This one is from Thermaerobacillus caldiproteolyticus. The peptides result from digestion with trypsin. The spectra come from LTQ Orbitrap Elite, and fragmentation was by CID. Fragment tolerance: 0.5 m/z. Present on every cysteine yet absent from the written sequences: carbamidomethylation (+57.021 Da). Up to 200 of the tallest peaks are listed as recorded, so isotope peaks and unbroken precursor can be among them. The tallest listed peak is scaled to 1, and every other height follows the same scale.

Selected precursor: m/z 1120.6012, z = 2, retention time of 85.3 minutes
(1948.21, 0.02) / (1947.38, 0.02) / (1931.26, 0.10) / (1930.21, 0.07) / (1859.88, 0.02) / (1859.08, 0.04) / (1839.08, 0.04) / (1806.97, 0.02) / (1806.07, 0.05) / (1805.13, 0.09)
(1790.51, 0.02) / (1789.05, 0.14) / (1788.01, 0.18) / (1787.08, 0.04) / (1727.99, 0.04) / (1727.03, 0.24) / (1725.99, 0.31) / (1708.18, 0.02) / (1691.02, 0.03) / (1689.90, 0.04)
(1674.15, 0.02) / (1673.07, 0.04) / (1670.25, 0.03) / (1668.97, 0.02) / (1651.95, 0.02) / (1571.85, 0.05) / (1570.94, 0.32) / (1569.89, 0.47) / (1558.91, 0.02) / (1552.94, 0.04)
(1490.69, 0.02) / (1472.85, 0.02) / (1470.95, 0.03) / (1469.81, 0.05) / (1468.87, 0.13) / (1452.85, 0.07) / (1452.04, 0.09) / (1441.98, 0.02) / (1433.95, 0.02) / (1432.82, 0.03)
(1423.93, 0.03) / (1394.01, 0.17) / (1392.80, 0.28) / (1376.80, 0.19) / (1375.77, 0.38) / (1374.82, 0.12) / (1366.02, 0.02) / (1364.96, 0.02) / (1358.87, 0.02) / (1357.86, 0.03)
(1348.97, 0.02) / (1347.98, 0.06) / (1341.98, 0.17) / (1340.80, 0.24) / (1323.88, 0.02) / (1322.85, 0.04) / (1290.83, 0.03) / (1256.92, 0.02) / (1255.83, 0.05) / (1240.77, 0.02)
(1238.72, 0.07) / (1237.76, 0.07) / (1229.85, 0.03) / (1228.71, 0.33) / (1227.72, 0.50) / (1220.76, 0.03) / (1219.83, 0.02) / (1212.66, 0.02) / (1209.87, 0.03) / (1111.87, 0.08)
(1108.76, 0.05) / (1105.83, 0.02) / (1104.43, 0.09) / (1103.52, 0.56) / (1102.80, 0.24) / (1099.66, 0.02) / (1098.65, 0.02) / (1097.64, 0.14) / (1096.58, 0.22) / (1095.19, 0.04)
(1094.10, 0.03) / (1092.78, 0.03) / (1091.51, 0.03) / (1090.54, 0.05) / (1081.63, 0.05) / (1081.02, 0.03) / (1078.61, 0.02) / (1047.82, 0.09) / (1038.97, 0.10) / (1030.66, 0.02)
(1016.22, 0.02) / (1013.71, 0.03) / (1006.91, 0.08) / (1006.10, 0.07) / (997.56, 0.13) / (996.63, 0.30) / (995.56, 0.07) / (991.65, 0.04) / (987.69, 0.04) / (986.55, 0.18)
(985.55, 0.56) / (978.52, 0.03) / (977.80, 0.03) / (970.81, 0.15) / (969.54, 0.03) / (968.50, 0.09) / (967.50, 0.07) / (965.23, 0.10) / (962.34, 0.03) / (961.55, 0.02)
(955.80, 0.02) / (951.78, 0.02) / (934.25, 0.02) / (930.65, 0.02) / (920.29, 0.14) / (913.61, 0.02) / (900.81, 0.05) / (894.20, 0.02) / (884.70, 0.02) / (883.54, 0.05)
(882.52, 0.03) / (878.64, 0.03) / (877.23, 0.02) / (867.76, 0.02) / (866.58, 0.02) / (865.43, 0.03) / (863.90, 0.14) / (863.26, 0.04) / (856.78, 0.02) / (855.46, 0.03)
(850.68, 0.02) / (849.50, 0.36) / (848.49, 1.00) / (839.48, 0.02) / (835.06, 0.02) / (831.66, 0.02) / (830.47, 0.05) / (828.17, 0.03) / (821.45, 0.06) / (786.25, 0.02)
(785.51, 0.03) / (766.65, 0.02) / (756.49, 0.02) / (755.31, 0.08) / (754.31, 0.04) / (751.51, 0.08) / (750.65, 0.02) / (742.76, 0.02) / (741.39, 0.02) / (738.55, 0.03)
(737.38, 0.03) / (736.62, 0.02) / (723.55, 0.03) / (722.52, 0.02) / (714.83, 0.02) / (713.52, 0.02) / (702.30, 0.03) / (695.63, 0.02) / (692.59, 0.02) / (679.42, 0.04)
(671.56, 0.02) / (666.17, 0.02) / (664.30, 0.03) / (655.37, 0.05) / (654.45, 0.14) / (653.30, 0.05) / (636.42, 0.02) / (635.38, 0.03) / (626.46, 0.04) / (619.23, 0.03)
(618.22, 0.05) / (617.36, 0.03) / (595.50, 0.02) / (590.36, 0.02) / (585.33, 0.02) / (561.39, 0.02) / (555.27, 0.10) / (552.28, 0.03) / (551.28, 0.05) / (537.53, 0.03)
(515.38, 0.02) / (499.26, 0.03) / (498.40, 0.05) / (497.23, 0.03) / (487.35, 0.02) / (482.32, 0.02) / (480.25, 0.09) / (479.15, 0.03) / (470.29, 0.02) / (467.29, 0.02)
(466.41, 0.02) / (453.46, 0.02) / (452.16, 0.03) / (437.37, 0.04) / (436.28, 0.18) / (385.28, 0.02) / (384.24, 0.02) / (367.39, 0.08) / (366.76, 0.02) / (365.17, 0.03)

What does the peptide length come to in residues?
A total of 21 residues.

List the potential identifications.
QTATIGVTQIIEHPSLDAAFK (0.99)

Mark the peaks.
b4-NH3: 385.28
y4: 436.28
y4 13C: 437.37
b5-H2O: 497.23
b5-NH3: 498.40
y5: 551.28
b6-NH3: 555.27
b7-NH3: 654.45
b7-NH3 13C: 655.37
y7: 751.51
b8-NH3: 755.31
b8-NH3 13C: 756.49
y8-H2O: 830.47
y8-H2O 13C: 831.66
y8: 848.49
y8 13C: 849.50
b9-H2O: 882.52
b9-NH3: 883.54
b9-NH3 13C: 884.70
y17 2+: 920.29
y9-NH3: 968.50
y9-NH3 13C: 969.54
y18 2+: 970.81
y9: 985.55
y9 13C: 986.55
b10-H2O: 995.56
b10-NH3: 996.63
b10-NH3 13C: 997.56
b10: 1013.71
b20 2+ or y20-H2O 2+: 1047.82
y10-H2O: 1096.58
y10-H2O 13C: 1097.64
b11-H2O: 1108.76
y11: 1227.72
y11 13C: 1228.71
b12-H2O: 1237.76
b12: 1255.83
b12 13C: 1256.92
y12-H2O: 1322.85
y12-H2O 13C: 1323.88
y12: 1340.80
y12 13C: 1341.98
b13-H2O: 1374.82
b13-NH3: 1375.77
b13-NH3 13C: 1376.80
b13: 1392.80
y13: 1468.87
y13 13C: 1469.81
b14-NH3: 1472.85
y14: 1569.89
y14 13C: 1570.94
y15-NH3: 1651.95
y15: 1668.97
b16: 1689.90
b16 13C: 1691.02
y16: 1725.99
y16 13C: 1727.03
b17-H2O: 1787.08
b17-NH3: 1788.01
b17-NH3 13C: 1789.05
b17: 1805.13
b17 13C: 1806.07
y17: 1839.08
b18-NH3: 1859.08

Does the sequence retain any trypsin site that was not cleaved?
No missed sites.

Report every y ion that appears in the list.
y4, y5, y7, y8, y9, y11, y12, y13, y14, y15, y16, y17 and y18.

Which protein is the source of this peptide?
Putative ABC transport system substrate-binding protein (HNR31_001954, A0A7W0BY26), residues 39 to 59.

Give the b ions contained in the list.
b10, b12, b13, b16 and b17.